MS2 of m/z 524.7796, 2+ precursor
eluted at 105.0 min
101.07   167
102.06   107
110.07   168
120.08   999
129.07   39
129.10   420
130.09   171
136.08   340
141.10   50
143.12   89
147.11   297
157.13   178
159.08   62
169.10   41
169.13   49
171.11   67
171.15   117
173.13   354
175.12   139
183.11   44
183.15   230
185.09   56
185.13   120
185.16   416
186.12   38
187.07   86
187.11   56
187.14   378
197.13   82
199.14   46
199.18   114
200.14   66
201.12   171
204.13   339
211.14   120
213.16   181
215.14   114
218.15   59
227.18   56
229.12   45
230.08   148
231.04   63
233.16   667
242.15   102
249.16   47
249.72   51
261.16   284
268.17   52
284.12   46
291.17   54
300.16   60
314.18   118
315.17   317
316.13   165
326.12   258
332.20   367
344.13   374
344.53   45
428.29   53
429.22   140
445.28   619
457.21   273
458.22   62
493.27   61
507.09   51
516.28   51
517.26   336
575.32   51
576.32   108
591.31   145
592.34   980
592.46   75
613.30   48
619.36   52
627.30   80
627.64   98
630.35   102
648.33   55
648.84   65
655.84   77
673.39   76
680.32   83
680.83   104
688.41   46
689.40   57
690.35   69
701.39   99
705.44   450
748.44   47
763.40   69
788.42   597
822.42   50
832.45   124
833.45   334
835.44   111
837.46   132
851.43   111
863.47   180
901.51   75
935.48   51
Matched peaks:
101.07,Imm-Q
120.08,Imm-F
129.10,y1-H2O+
130.09,y1-NH3+
147.11,y1+
186.12,y2-H2O+
187.11,y2-NH3+
204.13,y2+
231.04,b2+
314.18,y3-H2O+
315.17,y3-NH3+
316.13,a3+
326.12,b3-H2O+
332.20,y3+
344.13,b3+
429.22,a4+
445.28,y4+
457.21,b4+
575.32,y5-NH3+
592.34,y5+
688.41,y6-NH3+
705.44,y6+
Top candidate: C[+39.9949]SILFIQGK
Reliability: 75%
Observed mass: 1047.545 Da

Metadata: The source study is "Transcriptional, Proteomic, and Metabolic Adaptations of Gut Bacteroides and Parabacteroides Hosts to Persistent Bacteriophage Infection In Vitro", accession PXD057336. Pellets and lyophilized supernatants were lysed in SDS/TEAB, reduced with DTT, alkylated with IAA and trypsin-digested on S-Trap columns. 1D nanoLC-MS/MS ran on a 75 cm C18 column with a 140 min gradient on an Orbitrap Exploris 480, top-15 DDA. Digested with trypsin. The instrument was Orbitrap Exploris 480, and the fragmentation method was HCD.